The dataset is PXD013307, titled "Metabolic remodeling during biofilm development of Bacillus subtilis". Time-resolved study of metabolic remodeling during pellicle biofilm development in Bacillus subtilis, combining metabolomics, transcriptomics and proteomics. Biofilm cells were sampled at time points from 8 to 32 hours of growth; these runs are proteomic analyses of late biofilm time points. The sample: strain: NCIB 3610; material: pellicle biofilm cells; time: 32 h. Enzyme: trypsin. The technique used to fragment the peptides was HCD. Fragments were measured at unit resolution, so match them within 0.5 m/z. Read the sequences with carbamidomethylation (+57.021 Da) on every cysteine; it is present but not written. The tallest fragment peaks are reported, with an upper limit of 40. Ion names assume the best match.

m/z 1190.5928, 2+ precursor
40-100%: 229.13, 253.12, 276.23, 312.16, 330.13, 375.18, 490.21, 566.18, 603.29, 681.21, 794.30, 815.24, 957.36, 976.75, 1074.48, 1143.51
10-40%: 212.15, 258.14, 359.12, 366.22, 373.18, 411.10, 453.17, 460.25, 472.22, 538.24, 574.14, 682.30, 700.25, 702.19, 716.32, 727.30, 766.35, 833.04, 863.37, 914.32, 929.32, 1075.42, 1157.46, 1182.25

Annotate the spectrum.
276.23 → y2 +EK
375.18 → y3 +V
490.21 → y4 +D
603.29 → y5 +I
716.32 → y6 +I
863.37 → y7 +F
1074.48 → y9 +PN
976.75 → y16++
229.13 → b2 +DI
330.13 → b3 +T
566.18 → b5 +VH
681.21 → b6 +D
794.30 → b7 +L
957.36 → b8 +Y
1143.51 → b10 +GE
702.19 → b12++ +YP
833.04 → b14++ +NF
472.22 → y4-H2O
312.16 → b3-H2O
411.10 → b4-H2O
538.24 → a5
766.35 → a7
929.32 → a8
682.30 → b6 iso1
1075.42 → y9 iso1

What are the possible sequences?
1. DITVHDLYGEYPNFIIDVEK (0.99)

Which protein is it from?
Uncharacterized NAD(P)H oxidoreductase YrkL (yrkL, P54439), residues 30 to 49.

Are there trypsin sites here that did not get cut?
Count: 0.

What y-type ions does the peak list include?
y2, y3, y4, y5, y6, y7, y9 and y16.

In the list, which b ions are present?
b2, b3, b5, b6, b7, b8, b10, b12 and b14.